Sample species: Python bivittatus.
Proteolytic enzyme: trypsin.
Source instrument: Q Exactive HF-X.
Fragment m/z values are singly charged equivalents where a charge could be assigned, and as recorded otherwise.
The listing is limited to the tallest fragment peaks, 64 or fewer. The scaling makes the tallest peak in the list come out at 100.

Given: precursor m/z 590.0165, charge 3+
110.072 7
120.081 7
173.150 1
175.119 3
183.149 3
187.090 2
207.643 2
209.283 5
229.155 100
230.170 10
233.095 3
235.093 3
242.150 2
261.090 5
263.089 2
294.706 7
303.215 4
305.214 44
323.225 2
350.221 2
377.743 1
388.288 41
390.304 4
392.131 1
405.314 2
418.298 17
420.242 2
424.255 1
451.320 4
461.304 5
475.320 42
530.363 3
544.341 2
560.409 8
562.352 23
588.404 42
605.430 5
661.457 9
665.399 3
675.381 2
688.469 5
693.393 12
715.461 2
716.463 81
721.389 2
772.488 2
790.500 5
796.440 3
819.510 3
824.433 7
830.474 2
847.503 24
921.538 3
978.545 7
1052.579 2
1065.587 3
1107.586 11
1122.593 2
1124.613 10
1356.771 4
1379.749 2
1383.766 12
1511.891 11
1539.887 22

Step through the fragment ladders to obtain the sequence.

The precursor ion at m/z 590.0165 carries charge 3+, so its neutral mass is 1767.028 Da.

The y series goes from the C-terminus, and its starting value is water plus a proton (19.018):
y2 229.155: +210.137 = a gap (could be L/I + P, in either order)
y3 661.457: +432.302 = K(+304.21)
y4 790.500: +129.043 = E
y5 921.538: +131.038 = M
y6 1052.579: +131.041 = M
Gap between the last y ion and the whole peptide (MH+): 715.46 = a stretch that the mass alone does not identify

Take a proton (1.007) as the start and read the b series from the N-terminus:
b1 418.298: +417.291 = L/I with the terminal +304.21
b2 475.320: +57.022 = G
b3 588.404: +113.084 = L/I
b4 716.463: +128.059 = Q
b5 847.503: +131.040 = M
b6 978.545: +131.042 = M
b7 1107.586: +129.041 = E
b8 1539.887: +432.301 = K(+304.21)
End of the b ladder to MH+ - H2O: 210.14 = a gap (could be L/I + P, in either order)

Reading, N- to C-terminus: [TMTpro]-LGLQMMEK[TMTpro](210.137 Da) (unresolved stretches are given as masses). L stands for leucine or isoleucine, which have the same mass.

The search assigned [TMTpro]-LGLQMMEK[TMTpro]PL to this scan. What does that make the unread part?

The gap of 210.137 is PL, calculated 210.137.
The whole peptide comes to 1767.028 Da, against 1767.028 measured.

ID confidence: confident
Ions assigned:
y2	229.155
b4	716.463
cleaved tag	305.214
b3	588.404
b2	475.320
b5	847.503
EK[TMTpro] internal	562.352
b8	1539.887
b1	418.298
MEK[TMTpro] internal	693.393
a8	1511.891
b7	1107.586
y3	661.457
a3	560.409
MMEK[TMTpro] internal	824.433
b6	978.545
ME internal	261.090
a4	688.469
y4	790.500
a1	390.304
MM-CO internal	235.093
a5	819.510
K[TMTpro]P internal	530.363
y5	921.538
ME-CO internal	233.095
b5-NH3	830.474
MEK[TMTpro]-H2O internal	675.381
MM internal	263.089
EK[TMTpro]-H2O internal	544.341
y6	1052.579
y4-H2O	772.488
LQ internal	242.150
MME internal	392.131